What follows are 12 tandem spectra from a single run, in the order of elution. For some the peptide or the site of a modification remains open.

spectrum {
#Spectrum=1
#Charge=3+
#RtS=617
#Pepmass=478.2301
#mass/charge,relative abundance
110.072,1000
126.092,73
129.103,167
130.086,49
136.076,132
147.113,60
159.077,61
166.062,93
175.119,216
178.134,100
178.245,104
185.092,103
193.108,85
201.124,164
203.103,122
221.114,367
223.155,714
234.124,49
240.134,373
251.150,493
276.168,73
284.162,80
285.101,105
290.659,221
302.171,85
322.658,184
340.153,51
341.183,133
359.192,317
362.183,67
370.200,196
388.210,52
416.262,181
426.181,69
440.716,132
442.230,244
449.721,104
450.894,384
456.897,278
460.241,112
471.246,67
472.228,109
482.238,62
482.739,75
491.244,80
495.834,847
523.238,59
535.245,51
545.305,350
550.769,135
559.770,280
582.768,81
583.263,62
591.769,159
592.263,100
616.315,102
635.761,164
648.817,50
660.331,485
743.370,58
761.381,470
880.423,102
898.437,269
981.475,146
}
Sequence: HIHM[Oxidation]HTDEAK[Acetyl]R
Assignment confidence: fairly high
Competing matches: nothing close
Elemental formula: C59H93N21O19S; Precursor error: +0.5 ppm; Bond coverage: 8 of 10; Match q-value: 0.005; Neutral mass: 1431.668 Da; Residues whose order the peaks leave open: H1-I2, A9-K10
Peak labels:
175.119	y1
416.262	y3
545.305	y4
660.331	y5
761.381	y6
898.437	y7
449.721	y7 2+
523.238	y8 2+
591.769	y9 2+
251.150	b2
388.210	b3
535.245	b4
743.370	y6-H2O
880.423	y7-H2O
440.716	y7-H2O 2+
981.475	y8-CH4SO
491.244	y8-CH4SO 2+
559.770	y9-CH4SO 2+
582.768	y9-H2O 2+
583.263	y9-NH3 2+
370.200	b3-H2O
471.246	b4-CH4SO
223.155	a2
456.897	precursor-CH4SO 3+
472.228	precursor-H2O 3+
285.101	int HM[Oxidation]
110.072	imm H
126.092	imm K(ac)-NH3

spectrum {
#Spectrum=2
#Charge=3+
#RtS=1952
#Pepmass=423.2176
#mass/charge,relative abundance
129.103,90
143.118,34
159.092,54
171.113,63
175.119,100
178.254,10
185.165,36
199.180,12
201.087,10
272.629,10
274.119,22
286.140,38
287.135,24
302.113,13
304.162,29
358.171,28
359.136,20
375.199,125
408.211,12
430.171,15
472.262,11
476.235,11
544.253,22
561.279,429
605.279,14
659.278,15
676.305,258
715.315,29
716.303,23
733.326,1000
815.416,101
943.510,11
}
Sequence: no reliable match
Neutral mass: 1266.631 Da

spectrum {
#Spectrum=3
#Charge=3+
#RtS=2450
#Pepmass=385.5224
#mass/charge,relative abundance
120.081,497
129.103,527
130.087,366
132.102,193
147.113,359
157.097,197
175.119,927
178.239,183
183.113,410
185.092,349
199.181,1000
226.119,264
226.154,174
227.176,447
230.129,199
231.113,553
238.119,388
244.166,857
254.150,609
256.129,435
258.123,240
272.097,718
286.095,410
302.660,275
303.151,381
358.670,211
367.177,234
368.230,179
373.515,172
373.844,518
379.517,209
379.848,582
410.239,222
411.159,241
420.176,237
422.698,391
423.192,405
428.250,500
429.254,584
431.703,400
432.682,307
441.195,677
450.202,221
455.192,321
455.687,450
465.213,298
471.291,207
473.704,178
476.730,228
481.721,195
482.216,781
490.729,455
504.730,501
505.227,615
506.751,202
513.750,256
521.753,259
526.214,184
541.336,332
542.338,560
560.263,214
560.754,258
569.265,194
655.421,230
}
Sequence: QFQELPGAVK with a calcium ion in place of two protons (+37.947 Da) (unlocalised)
Assignment confidence: low
Competing matches: nothing close
Neutral mass: 1153.545 Da
Peak labels:
147.113	y1
471.291	y5
513.750	y9 2+
129.103	y1-H2O
130.087	y1-NH3
367.177	y7-H2O 2+
431.703	y8-NH3 2+
505.227	y9-NH3 2+
258.123	b2-H2O
379.517	precursor-H2O 3+
379.848	precursor-NH3 3+
120.081	imm F

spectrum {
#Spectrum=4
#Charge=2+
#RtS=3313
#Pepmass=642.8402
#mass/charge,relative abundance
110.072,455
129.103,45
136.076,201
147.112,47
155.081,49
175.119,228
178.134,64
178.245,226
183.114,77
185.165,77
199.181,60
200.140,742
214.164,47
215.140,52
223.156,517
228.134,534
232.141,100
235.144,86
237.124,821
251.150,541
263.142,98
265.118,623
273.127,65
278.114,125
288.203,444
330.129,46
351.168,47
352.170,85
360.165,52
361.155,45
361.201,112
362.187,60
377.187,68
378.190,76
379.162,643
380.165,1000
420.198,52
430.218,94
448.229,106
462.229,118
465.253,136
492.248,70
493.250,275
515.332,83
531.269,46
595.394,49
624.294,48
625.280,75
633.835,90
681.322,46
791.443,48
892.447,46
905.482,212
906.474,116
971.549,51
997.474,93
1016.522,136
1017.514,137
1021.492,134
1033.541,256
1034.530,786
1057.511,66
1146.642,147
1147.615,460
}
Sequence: HLQ[Deamidated]NFELNLR
Assignment confidence: low
Competing matches: HLQN[Deamidated]FELNLR [low]; HLQNFELN[Deamidated]LR [very low]
Neutral mass: 1283.666 Da
Peak labels under the best match:
175.119	y1
288.203	y2
515.332	y4
791.443	y6
905.482	y7
1034.530	y8
1147.615	y9
251.150	b2
997.474	b8
1016.522	y8-H2O
362.187	b3-H2O
223.156	a2
633.835	precursor-H2O 2+
110.072	imm H

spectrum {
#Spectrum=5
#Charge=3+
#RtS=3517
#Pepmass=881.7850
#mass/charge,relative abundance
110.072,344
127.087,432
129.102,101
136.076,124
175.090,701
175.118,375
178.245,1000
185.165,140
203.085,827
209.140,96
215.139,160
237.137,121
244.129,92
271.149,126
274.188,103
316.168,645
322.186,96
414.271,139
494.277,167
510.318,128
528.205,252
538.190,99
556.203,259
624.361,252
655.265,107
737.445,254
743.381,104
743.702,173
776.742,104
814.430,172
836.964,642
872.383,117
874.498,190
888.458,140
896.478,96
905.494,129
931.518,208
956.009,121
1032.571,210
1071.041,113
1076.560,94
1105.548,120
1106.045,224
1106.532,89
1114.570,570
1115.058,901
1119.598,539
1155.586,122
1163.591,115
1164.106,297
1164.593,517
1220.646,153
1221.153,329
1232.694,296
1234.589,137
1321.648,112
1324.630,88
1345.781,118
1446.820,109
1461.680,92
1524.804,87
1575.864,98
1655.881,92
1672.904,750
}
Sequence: AMLVSDDTHPETLLSTGHLNHVVR selected as M+1
Assignment confidence: high
Competing matches: nothing close
Elemental formula: C113H184N34O37S; Bond coverage: 20 of 23; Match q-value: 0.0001; Neutral mass: 2642.333 Da (M+1 peak); Residues whose order the peaks leave open: A1-M2, H21-V22
Peak labels:
175.118	y1
274.188	y2
510.318	y4
624.361	y5
737.445	y6
874.498	y7
931.518	y8
1032.571	y9
1119.598	y10
1232.694	y11
1345.781	y12
1446.820	y13
1575.864	y14
1672.904	y15
836.964	y15 2+
905.494	y16 2+
956.009	y17 2+
1071.041	y19 2+
1114.570	y20 2+
1164.106	y21 2+
1220.646	y22 2+
203.085	b2
316.168	b3
1655.881	y15-NH3
896.478	y16-H2O 2+
1105.548	y20-H2O 2+
1106.045	y20-NH3 2+
1155.586	y21-NH3 2+
175.090	a2
209.140	int HV-CO
215.139	int TL
237.137	int HV
110.072	imm H
1221.153	y22 2+ isotope

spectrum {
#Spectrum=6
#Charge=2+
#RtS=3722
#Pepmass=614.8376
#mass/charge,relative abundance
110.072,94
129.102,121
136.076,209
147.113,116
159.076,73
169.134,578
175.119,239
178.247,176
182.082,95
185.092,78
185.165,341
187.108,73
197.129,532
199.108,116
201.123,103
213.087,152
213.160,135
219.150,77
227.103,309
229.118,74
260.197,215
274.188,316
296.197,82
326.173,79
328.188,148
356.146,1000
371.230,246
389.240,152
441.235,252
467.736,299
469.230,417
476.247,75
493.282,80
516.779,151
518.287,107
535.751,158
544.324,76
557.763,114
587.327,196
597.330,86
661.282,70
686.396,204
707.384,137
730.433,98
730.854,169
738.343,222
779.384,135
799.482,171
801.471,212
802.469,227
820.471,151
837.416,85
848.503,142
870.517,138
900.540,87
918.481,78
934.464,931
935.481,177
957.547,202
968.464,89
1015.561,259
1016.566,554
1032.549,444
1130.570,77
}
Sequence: PVPDIYQAVAR
Assignment confidence: high
Competing matches: nothing close
Elemental formula: C56H89N15O16; Precursor error: -0.4 ppm; Bond coverage: 5 of 10; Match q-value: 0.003; Neutral mass: 1227.661 Da; Residues whose order the peaks leave open: P1-V2, P3-D4, Q7-A10
Peak labels:
175.119	y1
544.324	y5
707.384	y6
820.471	y7
1032.549	y9
516.779	y9 2+
197.129	b2
169.134	a2
326.173	int PDI
136.076	imm Y

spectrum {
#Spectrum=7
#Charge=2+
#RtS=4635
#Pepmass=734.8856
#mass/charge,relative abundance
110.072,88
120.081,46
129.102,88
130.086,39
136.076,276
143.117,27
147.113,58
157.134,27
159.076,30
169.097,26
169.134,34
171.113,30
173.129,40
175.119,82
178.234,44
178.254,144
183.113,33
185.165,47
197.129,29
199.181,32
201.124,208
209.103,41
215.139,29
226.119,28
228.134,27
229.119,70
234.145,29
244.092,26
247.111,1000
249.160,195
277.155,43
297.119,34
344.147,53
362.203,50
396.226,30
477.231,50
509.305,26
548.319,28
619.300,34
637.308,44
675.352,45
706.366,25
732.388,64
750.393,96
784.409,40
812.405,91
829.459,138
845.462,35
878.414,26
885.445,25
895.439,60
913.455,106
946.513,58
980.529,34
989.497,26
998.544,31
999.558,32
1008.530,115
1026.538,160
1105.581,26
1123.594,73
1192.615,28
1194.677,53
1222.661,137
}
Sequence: YLGGVNAHTLPVPM
Assignment confidence: high
Competing matches: nothing close
Elemental formula: C67H105N17O18S; Precursor error: +1.5 ppm; Bond coverage: 7 of 13; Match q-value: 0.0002; Neutral mass: 1467.757 Da; Residues whose order the peaks leave open: Y1-L2, G3-A7, P13-M14
Peak labels:
247.111	y2
1192.615	y12
277.155	b2
675.352	b7
812.405	b8
913.455	b9
1026.538	b10
1123.594	b11
1222.661	b12
895.439	b9-H2O
1008.530	b10-H2O
1105.581	b11-H2O
249.160	a2
784.409	a8
998.544	a10
143.117	int LG-CO
169.134	int PV-CO
171.113	int LG
197.129	int PV
209.103	int AH
215.139	int TL
228.134	int LGG
110.072	imm H
136.076	imm Y

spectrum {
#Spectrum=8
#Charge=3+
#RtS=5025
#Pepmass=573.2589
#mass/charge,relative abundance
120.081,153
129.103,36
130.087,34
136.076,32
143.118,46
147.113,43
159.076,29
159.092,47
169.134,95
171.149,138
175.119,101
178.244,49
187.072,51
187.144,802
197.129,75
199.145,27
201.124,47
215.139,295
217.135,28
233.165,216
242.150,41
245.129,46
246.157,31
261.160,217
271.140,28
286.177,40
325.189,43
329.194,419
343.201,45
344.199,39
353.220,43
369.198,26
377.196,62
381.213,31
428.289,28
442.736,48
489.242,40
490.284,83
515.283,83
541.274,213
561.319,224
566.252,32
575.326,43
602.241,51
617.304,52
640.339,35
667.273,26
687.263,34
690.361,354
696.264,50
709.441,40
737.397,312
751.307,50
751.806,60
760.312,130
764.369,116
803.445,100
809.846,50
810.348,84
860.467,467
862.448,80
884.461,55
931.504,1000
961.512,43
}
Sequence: VVWTNTWYDPAAEK + a potassium ion in place of a proton (+37.956 Da) (site open)
Assignment confidence: very low
Competing matches: nothing close
Neutral mass: 1716.755 Da
Peak labels:
147.113	y1
515.283	y5
667.273	y11 2+
760.312	y12 2+
809.846	y13 2+
199.145	b2
129.103	y1-H2O
130.087	y1-NH3
751.307	y12-H2O 2+
751.806	y12-NH3 2+
171.149	a2
136.076	imm Y
159.092	imm W
810.348	y13 2+ isotope

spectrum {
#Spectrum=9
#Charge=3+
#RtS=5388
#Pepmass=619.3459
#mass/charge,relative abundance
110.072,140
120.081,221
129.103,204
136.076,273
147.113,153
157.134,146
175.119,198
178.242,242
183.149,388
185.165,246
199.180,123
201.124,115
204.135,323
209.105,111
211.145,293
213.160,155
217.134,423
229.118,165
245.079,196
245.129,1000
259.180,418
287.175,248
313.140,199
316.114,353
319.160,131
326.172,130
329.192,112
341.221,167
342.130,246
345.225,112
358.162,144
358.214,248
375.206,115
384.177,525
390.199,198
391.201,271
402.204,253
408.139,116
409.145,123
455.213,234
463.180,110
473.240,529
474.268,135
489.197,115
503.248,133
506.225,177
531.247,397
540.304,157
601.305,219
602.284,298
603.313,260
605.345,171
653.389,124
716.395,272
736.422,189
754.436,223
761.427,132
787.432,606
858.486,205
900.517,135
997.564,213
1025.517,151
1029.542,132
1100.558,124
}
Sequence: LAPGMVVTVEPGVYLPGR selected as M+1
Assignment confidence: low
Competing matches: nothing close
Neutral mass: 1855.016 Da (M+1 peak)
Peak labels:
175.119	y1
329.192	y3
605.345	y5
761.427	y7
858.486	y8
787.432	y15 2+
157.134	a2
136.076	imm Y

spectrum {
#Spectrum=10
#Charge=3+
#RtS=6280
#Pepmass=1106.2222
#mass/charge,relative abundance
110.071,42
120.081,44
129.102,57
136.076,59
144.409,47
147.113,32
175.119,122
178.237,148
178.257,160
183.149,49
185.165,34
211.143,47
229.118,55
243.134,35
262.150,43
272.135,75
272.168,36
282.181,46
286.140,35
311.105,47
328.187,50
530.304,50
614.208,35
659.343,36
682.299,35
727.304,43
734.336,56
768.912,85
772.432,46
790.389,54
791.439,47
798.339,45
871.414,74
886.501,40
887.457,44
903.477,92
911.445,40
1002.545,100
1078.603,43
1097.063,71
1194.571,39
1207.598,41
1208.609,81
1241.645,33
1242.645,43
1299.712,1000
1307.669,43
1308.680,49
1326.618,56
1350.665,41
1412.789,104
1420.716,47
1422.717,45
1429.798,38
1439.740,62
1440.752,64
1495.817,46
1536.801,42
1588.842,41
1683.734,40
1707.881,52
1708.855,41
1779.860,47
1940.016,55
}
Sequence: FHGIGPFDPATGEPLAGGGPPTYTSVFGAELVR selected as M+2
Assignment confidence: fairly high
Competing matches: nothing close
Elemental formula: C153H224N38O45; Bond coverage: 9 of 32; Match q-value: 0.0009; Neutral mass: 3315.645 Da (M+2 peak); Residues whose order the peaks leave open: F1-D8, P9-E13, P14-A16, P21-T22, T24-V26, F27-V32
Peak labels:
175.119	y1
791.439	y7
1078.603	y10
1241.645	y11
1439.740	y13
1536.801	y14
768.912	y14 2+
1707.881	y17
871.414	b8
1326.618	b13
1422.717	y13-NH3
110.071	imm H
120.081	imm F
136.076	imm Y
1242.645	y11 isotope
1440.752	y13 isotope

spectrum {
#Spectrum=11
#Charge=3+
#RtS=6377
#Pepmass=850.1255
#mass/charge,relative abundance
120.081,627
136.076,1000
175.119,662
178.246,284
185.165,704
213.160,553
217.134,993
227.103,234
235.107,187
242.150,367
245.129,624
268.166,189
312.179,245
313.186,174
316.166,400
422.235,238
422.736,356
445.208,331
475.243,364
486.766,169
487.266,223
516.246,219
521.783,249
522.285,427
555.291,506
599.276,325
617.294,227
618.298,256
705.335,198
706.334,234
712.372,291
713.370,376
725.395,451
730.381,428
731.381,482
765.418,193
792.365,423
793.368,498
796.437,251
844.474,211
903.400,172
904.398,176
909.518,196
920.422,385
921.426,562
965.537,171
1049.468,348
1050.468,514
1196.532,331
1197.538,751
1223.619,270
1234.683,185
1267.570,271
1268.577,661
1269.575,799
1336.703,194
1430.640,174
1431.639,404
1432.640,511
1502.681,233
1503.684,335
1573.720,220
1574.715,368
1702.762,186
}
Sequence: FNLGNLQVVAGEAPEVLAGLPAPDR selected as M+1
Assignment confidence: fairly high
Competing matches: nothing close
Elemental formula: C114H183N31O35; Bond coverage: 6 of 24; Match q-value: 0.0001; Neutral mass: 2547.355 Da (M+1 peak); Residues whose order the peaks leave open: F1-A13, P14-V16, G19-L20, P21-D24
Peak labels:
175.119	y1
555.291	y5
725.395	y7
796.437	y8
909.518	y9
1234.683	y12
120.081	imm F

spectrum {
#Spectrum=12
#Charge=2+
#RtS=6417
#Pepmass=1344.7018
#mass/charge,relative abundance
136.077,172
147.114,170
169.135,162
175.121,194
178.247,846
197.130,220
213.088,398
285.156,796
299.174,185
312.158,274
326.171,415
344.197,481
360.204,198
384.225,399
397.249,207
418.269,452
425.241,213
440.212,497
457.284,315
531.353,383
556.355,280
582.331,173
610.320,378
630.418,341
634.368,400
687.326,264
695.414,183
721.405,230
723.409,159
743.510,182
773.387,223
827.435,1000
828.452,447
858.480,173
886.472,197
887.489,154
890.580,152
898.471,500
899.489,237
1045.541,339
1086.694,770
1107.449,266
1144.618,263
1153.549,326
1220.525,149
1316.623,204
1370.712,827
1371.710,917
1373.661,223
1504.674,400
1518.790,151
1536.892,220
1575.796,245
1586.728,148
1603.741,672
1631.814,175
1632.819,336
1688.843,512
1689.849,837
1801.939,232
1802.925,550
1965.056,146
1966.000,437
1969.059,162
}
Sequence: LPDVQGLYLGGGFPEVFAPQLEANR selected as M+1
Assignment confidence: high
Competing matches: nothing close
Elemental formula: C124H187N31O36; Bond coverage: 14 of 24; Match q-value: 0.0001; Neutral mass: 2687.389 Da (M+1 peak); Residues whose order the peaks leave open: L1-D3, Q5-G6, G11-F13, P14-E15, P19-E22, A23-N24
Peak labels:
175.121	y1
360.204	y3
827.435	y7
898.471	y8
1045.541	y9
1144.618	y10
1370.712	y12
1631.814	y15
1688.843	y16
1801.939	y17
326.171	b3
425.241	b4
610.320	b6
723.409	b7
886.472	b8
397.249	a4
695.414	a7
858.480	a8
285.156	int VQG
299.174	int QGL
312.158	int PDV
440.212	int PDVQ
136.077	imm Y
1371.710	y12 isotope
1632.819	y15 isotope
1689.849	y16 isotope

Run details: Taxonomy: Moorella thermoacetica ATCC 39073. Experimental condition: strain: ATCC 39073. Digestion was done with trypsin. Instrument: Orbitrap Fusion Lumos, HCD.